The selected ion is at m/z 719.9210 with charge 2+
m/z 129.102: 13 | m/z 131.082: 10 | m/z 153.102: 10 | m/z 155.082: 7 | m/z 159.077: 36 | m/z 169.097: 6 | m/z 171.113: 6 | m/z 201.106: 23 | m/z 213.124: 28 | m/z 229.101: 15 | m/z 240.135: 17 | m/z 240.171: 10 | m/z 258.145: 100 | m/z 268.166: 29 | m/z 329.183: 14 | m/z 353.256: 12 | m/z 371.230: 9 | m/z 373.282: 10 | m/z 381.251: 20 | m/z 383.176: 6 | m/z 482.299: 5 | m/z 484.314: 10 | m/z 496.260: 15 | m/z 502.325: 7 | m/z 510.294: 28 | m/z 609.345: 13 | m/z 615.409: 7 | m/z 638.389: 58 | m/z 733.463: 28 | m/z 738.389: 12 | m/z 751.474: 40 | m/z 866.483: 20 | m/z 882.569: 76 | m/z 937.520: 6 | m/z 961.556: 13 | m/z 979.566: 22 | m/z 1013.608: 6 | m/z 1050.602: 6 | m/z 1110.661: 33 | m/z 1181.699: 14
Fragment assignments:
| m/z | ion |
|---|---|
| 258.145 | b3+ |
| 882.569 | y8+ |
| 638.389 | internal-PGIIEK |
| 159.077 | b2+ |
| 1110.661 | y10+ |
| 268.166 | internal-VAP |
| 510.294 | internal-PGIIE |
| 201.106 | internal-PM-CO |
| 381.251 | internal-PGII |
| 240.135 | b3-H2O+ |
| 229.101 | internal-PM |
| 496.260 | internal-PMPGI |
| 1181.699 | y11+ |
| 329.183 | b4+ |
| 609.345 | internal-PMPGII |
| 484.314 | y4-H2O+ |
| 131.082 | a2+ |
| 373.282 | y3+ |
| 371.230 | internal-IEK |
| 155.082 | internal-PG |
| 502.325 | y4+ |
| 615.409 | y5+ |
| 937.520 | b10+ |
| 1013.608 | y9+ |
| 383.176 | internal-PMPG |
| 171.113 | internal-AV |
| 169.097 | internal-AP |
First choice: SAVAPMPGIIEKIL
Posterior probability: 0.99
Formula: C66H115N15O18S; Calculated mass: 1437.8265 Da; Mass error: +0.6 ppm; Explained intensity: 73%; Bonds covered: 8 of 13; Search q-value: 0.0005; Taxon: Caenorhabditis elegans; Measured neutral mass: 1437.827 Da; Cleavage: one end was not made by the enzyme

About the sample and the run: The material is from Caenorhabditis elegans. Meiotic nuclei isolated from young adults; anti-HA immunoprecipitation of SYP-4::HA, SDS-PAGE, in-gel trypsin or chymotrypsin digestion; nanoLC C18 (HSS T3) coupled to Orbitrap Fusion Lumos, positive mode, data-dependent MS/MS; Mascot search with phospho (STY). Recorded for this sample: strain: syp-4::ha(ie29); gfp::cosa-1(meIs8); genotype: HA-tagged SYP-4, GFP-tagged COSA-1; material: meiotic nuclei from germline; time: young adult (48 hours after L1); medium: peptone-enriched nematode growth medium with E. coli OP50; treatment: bait: anti-HA antibody (SYP-4::HA); extract: anti-HA immunoprecipitation, in-gel digestion. The protease here was chymotrypsin.